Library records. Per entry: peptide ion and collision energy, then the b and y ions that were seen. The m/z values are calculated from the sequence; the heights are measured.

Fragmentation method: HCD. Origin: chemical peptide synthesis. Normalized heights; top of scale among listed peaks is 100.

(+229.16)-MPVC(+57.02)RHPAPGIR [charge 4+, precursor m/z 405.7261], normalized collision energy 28
175.119 ... 5 "y_1"
221.642 ... 26 "y_4(2+)"
305.687 ... 6 "y_6(2+)"
337.512 ... 10 "b_6(3+)"
345.224 ... 8 "y_3"
361.211 ... 7 "b_1"
369.863 ... 6 "b_7(3+)"
393.542 ... 16 "b_8(3+)"
437.235 ... 18 "b_5(2+)"
442.277 ... 79 "y_4"
505.765 ... 100 "b_6(2+)"
513.314 ... 3 "y_5"
532.283 ... 4 "y_9(2+)"
554.291 ... 2 "b_7(2+)"
589.810 ... 14 "b_8(2+)"
610.367 ... 2 "y_6"

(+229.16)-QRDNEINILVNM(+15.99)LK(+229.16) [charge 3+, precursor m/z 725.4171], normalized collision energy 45
257.669 ... 1 "b_2(2+)"
315.182 ... 14 "b_3(2+)"
358.229 ... 7 "b_1"
372.204 ... 6 "b_4(2+)"
376.276 ... 46 "y_1"
436.725 ... 42 "b_5(2+)"
489.360 ... 22 "y_2"
493.267 ... 15 "b_6(2+)"
514.330 ... 3 "b_2"
550.288 ... 100 "b_7(2+)"
606.830 ... 15 "b_8(2+)"
629.357 ... 6 "b_3"
636.395 ... 2 "y_3"
663.372 ... 6 "b_9(2+)"
716.426 ... 1 "y_10(2+)"
743.400 ... 3 "b_4"
750.438 ... 2 "y_4"
849.507 ... 1 "y_5"
872.442 ... 15 "b_5"
985.526 ... 6 "b_6"
1099.569 ... 32 "b_7"
1212.653 ... 5 "b_8"
1325.737 ... 1 "b_9"

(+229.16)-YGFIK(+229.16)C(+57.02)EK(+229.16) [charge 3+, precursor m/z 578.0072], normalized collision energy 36
376.276 ... 41 "y_1"
393.234 ... 41 "b_1"
450.255 ... 18 "b_2"
505.318 ... 15 "y_2"
511.807 ... 25 "y_4(2+)"
534.336 ... 23 "b_5(2+)"
568.349 ... 24 "y_5(2+)"
597.323 ... 32 "b_3"
614.352 ... 8 "b_6(2+)"
641.883 ... 16 "y_6(2+)"
665.349 ... 46 "y_3"
670.394 ... 100 "y_7(2+)"
678.873 ... 25 "b_7(2+)"
710.407 ... 30 "b_4"
1022.607 ... 11 "y_4"
1135.691 ... 4 "y_5"

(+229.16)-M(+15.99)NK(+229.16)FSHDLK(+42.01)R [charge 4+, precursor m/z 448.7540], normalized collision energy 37
175.119 ... 26 "y_1"
229.658 ... 1 "y_3(2+)"
287.171 ... 2 "y_4(2+)"
345.224 ... 27 "y_2"
355.701 ... 36 "y_5(2+)"
377.206 ... 5 "b_1"
399.217 ... 11 "y_6(2+)"
407.227 ... 2 "b_6(3+)"
424.757 ... 30 "b_3(2+)"
434.589 ... 2 "y_8(3+)"
445.569 ... 10 "b_7(3+)"
458.309 ... 71 "y_3"
472.603 ... 7 "y_9(3+)"
472.751 ... 2 "y_7(2+)"
483.264 ... 2 "b_8(3+)"
491.249 ... 5 "b_2"
498.291 ... 18 "b_4(2+)"
541.807 ... 22 "b_5(2+)"
573.336 ... 100 "y_4"
667.850 ... 1 "b_7(2+)"
708.401 ... 2 "y_9(2+)"
710.394 ... 21 "y_5"
797.426 ... 13 "y_6"
944.495 ... 2 "y_7"